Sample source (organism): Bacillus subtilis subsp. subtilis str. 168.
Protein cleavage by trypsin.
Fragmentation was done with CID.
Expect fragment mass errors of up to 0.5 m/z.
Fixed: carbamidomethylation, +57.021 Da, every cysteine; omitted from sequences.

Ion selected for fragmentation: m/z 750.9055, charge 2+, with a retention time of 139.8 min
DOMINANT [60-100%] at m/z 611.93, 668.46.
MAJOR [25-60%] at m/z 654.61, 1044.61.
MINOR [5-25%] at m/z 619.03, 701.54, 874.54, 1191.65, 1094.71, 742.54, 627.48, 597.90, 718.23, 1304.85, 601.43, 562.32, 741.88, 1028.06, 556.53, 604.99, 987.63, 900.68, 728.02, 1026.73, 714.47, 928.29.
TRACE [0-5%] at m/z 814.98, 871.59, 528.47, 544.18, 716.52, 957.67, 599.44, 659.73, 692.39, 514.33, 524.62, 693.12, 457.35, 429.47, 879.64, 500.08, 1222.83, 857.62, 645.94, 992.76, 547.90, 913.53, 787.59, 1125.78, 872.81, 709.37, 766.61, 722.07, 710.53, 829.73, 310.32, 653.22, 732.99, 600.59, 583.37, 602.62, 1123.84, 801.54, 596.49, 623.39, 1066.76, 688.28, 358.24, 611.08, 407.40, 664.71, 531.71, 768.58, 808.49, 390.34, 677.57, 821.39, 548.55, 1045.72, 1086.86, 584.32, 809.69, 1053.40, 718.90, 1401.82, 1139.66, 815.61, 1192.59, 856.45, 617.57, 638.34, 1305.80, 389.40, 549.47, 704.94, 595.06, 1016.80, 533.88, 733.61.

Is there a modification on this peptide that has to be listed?
Modifications to report: none.

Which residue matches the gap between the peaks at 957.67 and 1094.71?
For a gap of 137.04, the match is histidine (H), with residue mass 137.06.

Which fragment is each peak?
y_5 at 601.43 | y_6 +L at 714.47 | y_7 +C at 874.54 | y_8 +I at 987.63 | y_9 +G at 1044.61 | y_10 +F at 1191.65 | y_10^2 at 596.49 | y_11 +L at 1304.85 | y_12^2 +P at 701.54 | b_3 +VPL at 310.32 | b_4 +F at 457.35 | b_5 +G at 514.33 | b_6 +I at 627.48 | b_7 +C at 787.59 | b_8 +L at 900.68 | b_9 +G at 957.67 | b_10 +H at 1094.71 | b_11 +Q at 1222.83 | b_11^2 at 611.93 | b_12^2 +L at 668.46 | y_5-18 at 583.37 | a_4 at 429.47 | y_5 isotope at 602.62 | y_9 isotope at 1045.72 | y_10 isotope at 1192.59 | y_11 isotope at 1305.80

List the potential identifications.
VPLFGICLGHQLF
Match probability: 0.99

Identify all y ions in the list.
y5, y6, y7, y8, y9, y10, y11 and y12.

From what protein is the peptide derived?
Carbamoyl phosphate synthase pyrimidine-specific small chain (pyrAA, P25993), residues 240 to 252.

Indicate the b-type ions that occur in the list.
b3, b4, b5, b6, b7, b8, b9, b10, b11 and b12.